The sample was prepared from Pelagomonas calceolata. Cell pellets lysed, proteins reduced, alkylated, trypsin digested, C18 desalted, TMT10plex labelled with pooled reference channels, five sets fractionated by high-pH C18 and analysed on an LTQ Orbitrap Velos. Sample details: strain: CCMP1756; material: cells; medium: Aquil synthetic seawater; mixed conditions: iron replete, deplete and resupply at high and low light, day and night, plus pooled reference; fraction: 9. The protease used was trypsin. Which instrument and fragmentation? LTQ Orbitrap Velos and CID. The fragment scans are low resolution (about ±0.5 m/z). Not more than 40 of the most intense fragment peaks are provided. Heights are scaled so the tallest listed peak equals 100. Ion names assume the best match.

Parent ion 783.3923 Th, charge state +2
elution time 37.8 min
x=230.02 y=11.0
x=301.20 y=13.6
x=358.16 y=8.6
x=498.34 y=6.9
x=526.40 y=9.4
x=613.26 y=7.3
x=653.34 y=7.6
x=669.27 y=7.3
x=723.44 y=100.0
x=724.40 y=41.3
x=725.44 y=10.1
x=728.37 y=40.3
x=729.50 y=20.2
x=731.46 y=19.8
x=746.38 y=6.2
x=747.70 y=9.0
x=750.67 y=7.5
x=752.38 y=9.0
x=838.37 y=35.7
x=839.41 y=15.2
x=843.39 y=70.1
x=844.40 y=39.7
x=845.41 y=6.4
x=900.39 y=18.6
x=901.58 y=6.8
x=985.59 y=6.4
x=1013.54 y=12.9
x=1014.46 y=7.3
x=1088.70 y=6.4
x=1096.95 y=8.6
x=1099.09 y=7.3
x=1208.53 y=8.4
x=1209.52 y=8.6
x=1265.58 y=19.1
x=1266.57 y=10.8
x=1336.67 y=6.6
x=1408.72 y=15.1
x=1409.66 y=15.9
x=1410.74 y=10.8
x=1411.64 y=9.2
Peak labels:
723.44: y6
838.37: y7
1208.53: y11
1265.58: y12
301.20: b1
358.16: b2
526.40: b4
613.26: b5
728.37: b6
843.39: b7
900.39: b8
1013.54: b9
498.34: a4
985.59: a9
724.40: y6 13C
729.50: b6 13C
839.41: y7 13C
844.40: b7 13C
901.58: b8 13C
1014.46: b9 13C
1266.57: y12 13C
Putative peptide: [TMT6plex]-AGPASDDGLQSYR (0.99)
Theoretical neutral mass: 1564.7684 Da
Mass error: +1.0 ppm
Explained intensity: 73%
Cleavages seen: 8 of 12
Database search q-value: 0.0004
Protein: Calmodulin (PECAL_4P27440, A0A8J2SQT3)
Protein's organism: Pelagomonas calceolata
Neutral mass: 1564.770 Da